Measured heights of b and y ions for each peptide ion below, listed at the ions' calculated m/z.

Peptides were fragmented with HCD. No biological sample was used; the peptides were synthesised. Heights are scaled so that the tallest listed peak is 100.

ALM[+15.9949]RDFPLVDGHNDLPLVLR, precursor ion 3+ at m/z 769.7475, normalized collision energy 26
1248.670|20.53 <y11>
1231.614|23.23 <b11>
1174.593|41.02 <b10>
1059.566|22.99 <b9>
960.985|17.20 <b17^2>
960.497|45.51 <b8>
939.562|91.41 <y8>
855.917|58.84 <b15^2>
825.519|59.18 <y7>
799.375|77.59 <b14^2>
750.360|22.62 <b6>
741.862|16.96 <b13^2>
710.492|48.36 <y6>
684.840|46.61 <b12^2>
674.373|13.89 <y12^2>
624.838|78.71 <y11^2>
597.408|100.00 <y5>
567.325|97.85 <y10^2>
538.814|66.85 <y9^2>
175.119|49.12 <y1>

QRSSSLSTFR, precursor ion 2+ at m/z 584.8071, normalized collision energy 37
994.495|11.20 <b9>
884.447|65.58 <y8>
847.427|25.44 <b8>
797.415|10.57 <y7>
746.379|12.11 <b7>
710.383|23.90 <y6>
659.347|25.17 <b6>
623.351|22.79 <y5>
510.267|30.83 <y4>
285.167|10.75 <b2>
175.119|100.00 <y1>

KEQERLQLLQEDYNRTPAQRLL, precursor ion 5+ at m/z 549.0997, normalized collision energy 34
1025.574|5.51 <b8>
912.490|8.24 <b7>
802.413|25.52 <y13^2>
755.897|6.96 <b12^2>
738.384|54.03 <y12^2>
738.382|54.03 <b18^3>
698.383|12.63 <b11^2>
697.436|13.33 <y6>
682.352|8.07 <b16^3>
673.862|61.63 <y11^2>
671.347|9.60 <b5>
633.862|12.91 <b10^2>
616.349|83.88 <y10^2>
600.383|7.29 <y5>
569.833|41.43 <b9^2>
534.817|44.86 <y9^2>
529.346|14.03 <y4>
513.291|100.00 <b8^2>
477.796|3.78 <y8^2>
456.749|62.80 <b7^2>
392.719|5.71 <b6^2>
349.221|3.54 <y6^2>
258.145|8.44 <b2>
245.186|13.11 <y2>
132.102|97.31 <y1>

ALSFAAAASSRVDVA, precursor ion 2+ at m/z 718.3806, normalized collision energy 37
1251.633|24.49 <y13>
1017.532|93.36 <y11>
946.495|100.00 <y10>
875.458|51.27 <y9>
804.421|39.01 <y8>
272.160|21.77 <b3>
185.128|55.96 <b2>